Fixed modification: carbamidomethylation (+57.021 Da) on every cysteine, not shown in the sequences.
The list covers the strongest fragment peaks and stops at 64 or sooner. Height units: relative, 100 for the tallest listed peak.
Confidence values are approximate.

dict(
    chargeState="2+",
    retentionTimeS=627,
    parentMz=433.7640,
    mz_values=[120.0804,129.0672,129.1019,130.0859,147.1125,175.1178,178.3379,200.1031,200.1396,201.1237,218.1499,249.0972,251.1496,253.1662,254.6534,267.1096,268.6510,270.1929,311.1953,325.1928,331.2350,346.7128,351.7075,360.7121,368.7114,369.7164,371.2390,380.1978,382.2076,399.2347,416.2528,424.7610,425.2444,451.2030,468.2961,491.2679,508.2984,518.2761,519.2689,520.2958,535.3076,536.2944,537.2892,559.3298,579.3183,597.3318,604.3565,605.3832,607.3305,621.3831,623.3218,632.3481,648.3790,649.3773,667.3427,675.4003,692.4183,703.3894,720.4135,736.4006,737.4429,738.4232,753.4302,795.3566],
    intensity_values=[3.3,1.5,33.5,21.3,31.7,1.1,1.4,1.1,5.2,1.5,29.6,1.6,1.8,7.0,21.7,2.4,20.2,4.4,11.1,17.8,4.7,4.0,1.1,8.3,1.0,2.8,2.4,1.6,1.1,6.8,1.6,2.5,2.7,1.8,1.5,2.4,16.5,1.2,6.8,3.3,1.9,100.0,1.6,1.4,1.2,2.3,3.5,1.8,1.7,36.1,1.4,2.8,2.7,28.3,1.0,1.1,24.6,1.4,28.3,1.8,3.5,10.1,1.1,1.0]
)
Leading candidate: LREHLAK
Estimated confidence: secure, 99%
Matched intensity: 82%; Bonds covered: 6 of 6; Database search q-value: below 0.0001; Order not fixed by the main ion series: none
Peak identities: 147.1125 = y1+, 218.1499 = y2+, 331.2350 = y3+, 468.2961 = y4+, 597.3318 = y5+, 753.4302 = y6+, 270.1929 = b2+, 399.2347 = b3+, 536.2944 = b4+, 268.6510 = b4++, 649.3773 = b5+, 325.1928 = b5++, 720.4135 = b6+, 360.7121 = b6++, 129.1019 = y1-H2O+, 130.0859 = y1-NH3+, 200.1396 = y2-H2O+, 201.1237 = y2-NH3+, 579.3183 = y5-H2O+, 368.7114 = y6-NH3++, 253.1662 = b2-NH3+, 382.2076 = b3-NH3+, 519.2689 = b4-NH3+, 632.3481 = b5-NH3+, 703.3894 = b6-NH3+, 351.7075 = b6-H2O++, 371.2390 = a3+, 508.2984 = a4+, 621.3831 = a5+, 692.4183 = a6+, 424.7610 = p-H2O++, 249.0972 = EH-H2O internal, 251.1496 = HL internal, 267.1096 = EH internal

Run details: Organism: Mus musculus. The sample: material: liver; extract: carbamyl-lysine peptide immunoenrichment. The digestion used trypsin. Mass spectrometer Orbitrap Fusion Lumos, fragmentation HCD.